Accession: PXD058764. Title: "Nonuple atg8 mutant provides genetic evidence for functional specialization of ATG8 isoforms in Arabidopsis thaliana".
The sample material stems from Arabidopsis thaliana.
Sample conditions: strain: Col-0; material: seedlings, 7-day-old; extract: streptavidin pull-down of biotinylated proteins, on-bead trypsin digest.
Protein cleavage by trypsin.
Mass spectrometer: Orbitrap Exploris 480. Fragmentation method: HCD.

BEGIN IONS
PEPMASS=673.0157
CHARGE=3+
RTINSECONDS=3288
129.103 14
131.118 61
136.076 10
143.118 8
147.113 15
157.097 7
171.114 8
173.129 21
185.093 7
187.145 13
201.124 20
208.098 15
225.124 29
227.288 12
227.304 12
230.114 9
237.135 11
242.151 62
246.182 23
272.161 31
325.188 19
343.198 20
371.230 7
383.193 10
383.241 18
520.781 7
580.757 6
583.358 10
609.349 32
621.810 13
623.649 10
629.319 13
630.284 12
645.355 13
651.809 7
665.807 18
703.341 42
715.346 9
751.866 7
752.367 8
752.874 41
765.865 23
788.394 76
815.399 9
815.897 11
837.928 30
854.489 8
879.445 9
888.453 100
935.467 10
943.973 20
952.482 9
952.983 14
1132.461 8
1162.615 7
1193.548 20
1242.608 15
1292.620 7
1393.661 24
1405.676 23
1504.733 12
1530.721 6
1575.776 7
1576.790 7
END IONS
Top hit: IQTVAVYSDADRDSLHVK, probability 99%
Formula: C87H141N25O30; Calculated monoisotopic mass: 2016.0276 Da; Backbone bonds with an ion: 13 of 17; Precursor neutral mass: 2016.025 Da; Specificity: one end was not made by the enzyme; Residues the ladder does not order: S8-D9, A10-D11, R12-D13, S14-L15
Fragment annotation: y1 at 147.113, y2 at 246.182, y3 at 383.241, y5 at 583.358, y7 at 854.489, y9^2 at 520.781, y11 at 1242.608, y11^2 at 621.810, y12 at 1405.676, y12^2 at 703.341, y13 at 1504.733, y13^2 at 752.874, y14 at 1575.776, y14^2 at 788.394, y15^2 at 837.928, y16^2 at 888.453, y17^2 at 952.482, b2 at 242.151, b3 at 343.198, y1-18 at 129.103, y16-18^2 at 879.445, y17-17^2 at 943.973, b2-17 at 225.124, b3-18 at 325.188, b14-18^2 at 752.367, int(VA-28) at 143.118, int(VA) at 171.114, int(TV-28) at 173.129, int(TV) at 201.124, int(QT) at 230.114, int(HV) at 237.135, int(TVA) at 272.161, int(TVAV) at 371.230, imm Y at 136.076, y17^2+i at 952.983, y14+i at 1576.790